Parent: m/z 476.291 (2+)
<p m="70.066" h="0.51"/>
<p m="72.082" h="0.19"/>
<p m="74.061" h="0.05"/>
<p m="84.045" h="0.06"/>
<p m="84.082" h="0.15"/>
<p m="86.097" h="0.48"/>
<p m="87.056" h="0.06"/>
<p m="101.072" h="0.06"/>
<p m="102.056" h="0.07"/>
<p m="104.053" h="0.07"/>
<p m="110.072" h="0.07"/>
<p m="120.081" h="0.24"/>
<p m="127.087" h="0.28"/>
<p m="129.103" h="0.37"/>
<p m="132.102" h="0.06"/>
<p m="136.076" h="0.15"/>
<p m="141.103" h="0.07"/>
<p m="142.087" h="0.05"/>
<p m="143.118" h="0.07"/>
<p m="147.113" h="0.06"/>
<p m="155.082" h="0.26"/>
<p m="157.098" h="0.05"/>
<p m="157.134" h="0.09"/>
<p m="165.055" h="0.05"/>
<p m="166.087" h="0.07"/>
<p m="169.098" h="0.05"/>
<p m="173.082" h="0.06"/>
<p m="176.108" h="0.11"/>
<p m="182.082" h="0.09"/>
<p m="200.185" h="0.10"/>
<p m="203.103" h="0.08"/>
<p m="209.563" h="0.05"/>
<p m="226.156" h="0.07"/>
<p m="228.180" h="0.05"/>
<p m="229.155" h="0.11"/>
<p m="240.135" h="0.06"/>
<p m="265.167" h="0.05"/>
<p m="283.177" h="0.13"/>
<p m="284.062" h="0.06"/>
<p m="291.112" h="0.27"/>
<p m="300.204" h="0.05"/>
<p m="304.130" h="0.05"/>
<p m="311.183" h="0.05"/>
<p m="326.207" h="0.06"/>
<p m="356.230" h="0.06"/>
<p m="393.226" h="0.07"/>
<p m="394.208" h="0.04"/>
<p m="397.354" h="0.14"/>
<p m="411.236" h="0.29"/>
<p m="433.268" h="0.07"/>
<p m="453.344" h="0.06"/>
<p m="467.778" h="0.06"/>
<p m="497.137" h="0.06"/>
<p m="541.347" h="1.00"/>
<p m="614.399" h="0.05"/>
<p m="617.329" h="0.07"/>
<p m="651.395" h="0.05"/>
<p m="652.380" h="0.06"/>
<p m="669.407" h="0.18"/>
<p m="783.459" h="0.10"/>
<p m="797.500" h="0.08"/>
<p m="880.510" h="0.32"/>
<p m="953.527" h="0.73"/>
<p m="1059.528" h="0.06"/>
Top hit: GPKQPGRVL - 0.99
Modifications: none
Chemical formula: C42H74N14O11
Monoisotopic mass: 950.5661 Da
Share of listed intensity explained: 47%
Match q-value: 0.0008
Source protein: Protein FAM193B (FAM193B, Q96PV7)
Location: 750-758
Precursor neutral mass: 950.567 Da
Order not shown by the fragments: G1-P2, P5-V8
Peak assignments: 70.066 immonium P, 72.082 immonium V, 84.045 immonium Q-17, 84.082 immonium K-17, 86.097 immonium L/I, 101.072 immonium Q, 127.087 a2, 132.102 y1, 155.082 b2, 226.156 PK internal, 265.167 b3-18, 283.177 b3, 311.183 PGR internal, 393.226 b4-18, 394.208 b4-17, 411.236 b4, 467.778 precursor-17^2+, 541.347 y5, 652.380 y6-17, 669.407 y6, 797.500 y7

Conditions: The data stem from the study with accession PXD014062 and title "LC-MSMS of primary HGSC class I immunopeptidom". This sample is of Homo sapiens origin. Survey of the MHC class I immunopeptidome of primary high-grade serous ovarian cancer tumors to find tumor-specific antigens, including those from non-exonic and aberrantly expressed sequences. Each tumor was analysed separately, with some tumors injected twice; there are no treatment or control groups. Conditions of this sample: material: ovarian tumor tissue; clinical group: high-grade serous ovarian carcinoma; extract: MHC class I immunoprecipitated peptides (W6/32). Which protease was used? None; the peptides were measured undigested. The instrument was Q Exactive HF.